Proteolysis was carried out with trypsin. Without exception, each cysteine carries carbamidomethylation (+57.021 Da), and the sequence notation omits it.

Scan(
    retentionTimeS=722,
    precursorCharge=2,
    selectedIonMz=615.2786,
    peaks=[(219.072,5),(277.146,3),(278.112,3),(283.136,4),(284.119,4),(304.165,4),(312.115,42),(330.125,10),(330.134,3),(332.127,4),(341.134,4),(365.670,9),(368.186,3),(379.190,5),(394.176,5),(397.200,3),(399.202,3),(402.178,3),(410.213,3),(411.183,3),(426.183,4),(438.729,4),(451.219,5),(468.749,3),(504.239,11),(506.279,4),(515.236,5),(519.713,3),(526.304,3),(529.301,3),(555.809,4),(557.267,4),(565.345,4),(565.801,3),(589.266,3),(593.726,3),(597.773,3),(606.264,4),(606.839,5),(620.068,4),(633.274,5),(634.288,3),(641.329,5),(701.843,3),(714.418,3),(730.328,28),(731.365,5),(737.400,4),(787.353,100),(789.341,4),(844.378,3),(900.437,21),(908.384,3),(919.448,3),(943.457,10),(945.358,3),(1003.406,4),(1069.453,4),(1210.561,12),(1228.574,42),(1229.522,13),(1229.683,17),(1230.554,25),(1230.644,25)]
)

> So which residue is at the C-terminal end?
That is arginine (R).

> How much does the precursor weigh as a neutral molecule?
It comes to 1228.543 Da, via (m/z − 1.00728) × 2.

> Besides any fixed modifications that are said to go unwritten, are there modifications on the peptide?
None.

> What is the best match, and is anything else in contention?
{"EAELGPEAEER": "high"}

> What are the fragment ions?
y7 787.353; b3-H2O 312.115; y6 730.328; y8 900.437; y4 504.239; y6++ 365.670; y7++ 394.176; y5 633.274; y9++ 515.236; y2 304.165; b3 330.134; b9-H2O 908.384